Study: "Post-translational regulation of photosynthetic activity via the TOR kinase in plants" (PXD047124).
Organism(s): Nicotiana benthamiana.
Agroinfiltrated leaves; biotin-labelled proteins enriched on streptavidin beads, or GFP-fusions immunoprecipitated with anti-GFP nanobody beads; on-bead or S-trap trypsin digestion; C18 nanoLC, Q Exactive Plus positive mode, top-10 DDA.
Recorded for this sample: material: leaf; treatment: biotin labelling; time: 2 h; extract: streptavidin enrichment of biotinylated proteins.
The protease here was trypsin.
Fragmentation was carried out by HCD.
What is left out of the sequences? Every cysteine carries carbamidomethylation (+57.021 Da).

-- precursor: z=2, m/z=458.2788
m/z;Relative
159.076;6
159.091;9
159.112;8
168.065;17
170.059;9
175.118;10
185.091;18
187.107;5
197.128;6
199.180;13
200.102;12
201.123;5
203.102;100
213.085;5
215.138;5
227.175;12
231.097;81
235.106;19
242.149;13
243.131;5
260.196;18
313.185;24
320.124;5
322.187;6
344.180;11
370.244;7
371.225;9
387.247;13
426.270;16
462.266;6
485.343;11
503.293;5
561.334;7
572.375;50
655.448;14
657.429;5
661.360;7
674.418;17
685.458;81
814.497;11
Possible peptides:
* TELLAQLK [favoured, 70%]
Measured neutral mass: 914.543 Da
Fragment ions: 260.20 -> y(2), 572.38 -> y(5), 685.46 -> y(6), 814.50 -> y(7), 231.10 -> b(2), 344.18 -> b(3), 370.24 -> y(3)-H2O, 371.23 -> y(3)-NH3, 213.09 -> b(2)-H2O, 203.10 -> a(2), 199.18 -> int LL-CO, 200.10 -> int AQ, 215.14 -> int EL-CO, 227.18 -> int LL, 242.15 -> int QL, 243.13 -> int EL, 313.19 -> int LAQ, 426.27 -> int LLAQ